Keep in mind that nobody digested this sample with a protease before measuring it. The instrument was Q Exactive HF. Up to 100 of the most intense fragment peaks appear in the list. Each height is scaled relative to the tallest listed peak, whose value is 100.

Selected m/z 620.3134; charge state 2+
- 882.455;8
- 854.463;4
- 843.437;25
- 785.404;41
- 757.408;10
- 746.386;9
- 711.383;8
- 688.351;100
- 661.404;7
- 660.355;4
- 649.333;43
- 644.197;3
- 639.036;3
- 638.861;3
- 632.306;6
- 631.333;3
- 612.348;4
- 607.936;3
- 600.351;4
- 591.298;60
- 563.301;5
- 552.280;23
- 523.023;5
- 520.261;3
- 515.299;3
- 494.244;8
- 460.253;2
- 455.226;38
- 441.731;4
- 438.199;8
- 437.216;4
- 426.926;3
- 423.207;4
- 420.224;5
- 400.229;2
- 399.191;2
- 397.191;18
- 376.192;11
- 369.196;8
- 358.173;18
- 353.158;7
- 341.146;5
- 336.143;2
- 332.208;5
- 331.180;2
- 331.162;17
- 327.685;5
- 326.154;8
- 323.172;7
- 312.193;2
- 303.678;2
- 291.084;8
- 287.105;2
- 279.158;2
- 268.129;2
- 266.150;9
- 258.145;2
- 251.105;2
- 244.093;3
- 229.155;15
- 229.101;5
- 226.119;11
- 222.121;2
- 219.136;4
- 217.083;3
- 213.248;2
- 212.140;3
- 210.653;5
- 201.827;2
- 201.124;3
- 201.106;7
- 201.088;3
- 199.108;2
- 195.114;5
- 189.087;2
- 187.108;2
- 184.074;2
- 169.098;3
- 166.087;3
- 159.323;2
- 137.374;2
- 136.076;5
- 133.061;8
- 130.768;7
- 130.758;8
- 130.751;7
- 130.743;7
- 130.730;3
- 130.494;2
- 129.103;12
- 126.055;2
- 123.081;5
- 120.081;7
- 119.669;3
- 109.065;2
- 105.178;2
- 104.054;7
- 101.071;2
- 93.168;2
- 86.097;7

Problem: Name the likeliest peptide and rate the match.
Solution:
- MPPAPPPPPPQN 0.98

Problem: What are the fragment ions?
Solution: b7 (688.351), b6 (591.298), y6 (649.333), b8 (785.404), y4 (455.226), y8 (843.437), y5 (552.280), y3 (358.173), b4 (397.191), internal PQ (226.119), a8 (757.408), y7 (746.386), internal PPA (266.150), b3 (326.154), y1 (133.061), a4 (369.196), y4-NH3 (438.199), b9 (882.455), b5 (494.244), internal PPQ (323.172), a2 (201.106), imm(M) (104.054), y6-NH3 (632.306), y3-NH3 (341.146), b2 (229.101), a6 (563.301), internal PPPQ (420.224), internal PP (195.114), a9 (854.463), y4-H2O (437.216), a7 (660.355), internal PA (169.098), y2-NH3 (244.093), internal PPAPP (460.253), imm(Q) (101.071)

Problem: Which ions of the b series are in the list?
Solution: b2, b3, b4, b5, b6, b7, b8 and b9.

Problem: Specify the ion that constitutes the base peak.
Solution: The ion b7 accounts for m/z 688.351: the first 7 residues (MPPAPPP), charge 1+.

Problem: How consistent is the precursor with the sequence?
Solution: Theory gives m/z 620.3132; the error is then +0.4 ppm.

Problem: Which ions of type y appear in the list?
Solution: y1, y3, y4, y5, y6, y7 and y8.